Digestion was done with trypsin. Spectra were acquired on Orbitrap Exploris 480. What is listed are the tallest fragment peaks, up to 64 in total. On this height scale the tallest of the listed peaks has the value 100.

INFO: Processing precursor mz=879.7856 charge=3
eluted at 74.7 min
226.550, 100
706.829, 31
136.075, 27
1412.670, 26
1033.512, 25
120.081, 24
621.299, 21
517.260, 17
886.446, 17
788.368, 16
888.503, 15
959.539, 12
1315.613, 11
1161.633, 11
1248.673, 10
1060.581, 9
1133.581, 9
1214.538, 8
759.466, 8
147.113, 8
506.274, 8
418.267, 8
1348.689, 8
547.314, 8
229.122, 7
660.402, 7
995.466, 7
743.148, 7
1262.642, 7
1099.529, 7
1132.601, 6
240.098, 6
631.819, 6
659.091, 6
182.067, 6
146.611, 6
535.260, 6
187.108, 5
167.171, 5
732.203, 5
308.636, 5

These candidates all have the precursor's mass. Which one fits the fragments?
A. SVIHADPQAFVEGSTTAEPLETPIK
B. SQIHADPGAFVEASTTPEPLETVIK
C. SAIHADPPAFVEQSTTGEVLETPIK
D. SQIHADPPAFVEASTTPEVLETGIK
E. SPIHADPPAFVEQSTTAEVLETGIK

E fits best. Matched b and y fragment ions: 2 for A, 1 for B, 1 for C, 6 for D and 15 for E.

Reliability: 99%
Assignments: 120.081 [imm(F)]; 147.113 [y1]; 418.267 [y4]; 506.274 [b5]; 517.260 [b10^2]; 547.314 [y5]; 621.299 [b6]; 660.402 [y6]; 759.466 [y7]; 886.446 [b9]; 888.503 [y8]; 959.539 [y9]; 1033.512 [b10]; 1060.581 [y10]; 1161.633 [y11]; 1248.673 [y12]